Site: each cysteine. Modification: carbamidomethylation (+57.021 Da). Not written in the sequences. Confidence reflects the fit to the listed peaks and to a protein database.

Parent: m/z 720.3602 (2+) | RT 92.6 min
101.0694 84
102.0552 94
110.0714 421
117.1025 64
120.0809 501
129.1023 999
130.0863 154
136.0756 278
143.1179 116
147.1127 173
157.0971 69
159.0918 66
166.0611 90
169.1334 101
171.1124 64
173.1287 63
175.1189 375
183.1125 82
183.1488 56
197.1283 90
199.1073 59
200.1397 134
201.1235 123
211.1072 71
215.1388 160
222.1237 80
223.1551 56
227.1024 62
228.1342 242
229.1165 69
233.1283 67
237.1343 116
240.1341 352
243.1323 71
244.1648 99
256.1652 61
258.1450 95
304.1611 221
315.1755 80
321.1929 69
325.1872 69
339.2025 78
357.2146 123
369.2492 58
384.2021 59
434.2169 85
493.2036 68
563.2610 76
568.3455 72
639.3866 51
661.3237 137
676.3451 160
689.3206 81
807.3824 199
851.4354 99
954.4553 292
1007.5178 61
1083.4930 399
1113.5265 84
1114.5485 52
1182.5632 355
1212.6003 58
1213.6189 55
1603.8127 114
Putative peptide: EKVEFMLEQMR, highly likely
Calculated mass: 1438.6949 Da | Mass error: +7.6 ppm | Matched intensity: 36% | Backbone bonds with an ion: 8 of 10 | Protein: Proteasome regulatory subunit-related (G4LX66) | Observed mass: 1438.706 Da
Ion assignments:
101.0694 → Imm-Q
102.0552 → a1
120.0809 → Imm-F
175.1189 → y1
240.1341 → b2-H2O
258.1450 → b2
339.2025 → b3-H2O
357.2146 → b3
434.2169 → y3
563.2610 → y4
676.3451 → y5
807.3824 → y6
954.4553 → y7
1083.4930 → y8
1182.5632 → y9

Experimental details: Organism of origin: Schistosoma mansoni. Sample details: material: male head; time: adult, 45 days after mouse infection; sex: male. Enzymatic digestion was performed using trypsin.